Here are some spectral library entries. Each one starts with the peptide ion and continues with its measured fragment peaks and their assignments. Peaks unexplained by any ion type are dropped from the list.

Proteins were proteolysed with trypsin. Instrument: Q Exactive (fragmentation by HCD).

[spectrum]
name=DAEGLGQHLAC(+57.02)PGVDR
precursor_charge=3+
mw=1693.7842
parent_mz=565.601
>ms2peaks
133.042 / 8 [immonium C(cam)]
159.076 / 100 [a2]
169.060 / 14 [b2-18]
175.119 / 68 [y1]
187.071 / 49 [b2]
300.157 / 8 [internal-EGL]
436.231 / 8 [internal-LGQH]
446.233 / 11 [y4]
512.753 / 22 [y9^2]
543.287 / 40 [y5]
690.345 / 9 [y13^2]
703.320 / 31 [y6]
746.356 / 8 [y14-17^2]
774.351 / 60 [y7]
887.438 / 40 [y8]
1024.495 / 16 [y9]
Certainty: very strong

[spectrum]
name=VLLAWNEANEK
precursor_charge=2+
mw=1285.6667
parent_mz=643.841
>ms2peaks
129.102 / 30 [y1-18]
130.086 / 14 [y1-17]
147.113 / 27 [y1]
159.092 / 31 [immonium W]
185.165 / 100 [a2]
199.181 / 25 [internal-LL-28]
213.160 / 86 [b2]
227.176 / 24 [internal-LL]
244.094 / 14 [internal-NE]
298.213 / 17 [internal-LLA]
315.131 / 20 [internal-NEA]
326.243 / 22 [b3]
390.197 / 18 [y3]
461.237 / 29 [y4]
704.317 / 25 [y6]
890.395 / 38 [y7]
961.431 / 32 [y8]
1074.520 / 33 [y9]
Certainty: very strong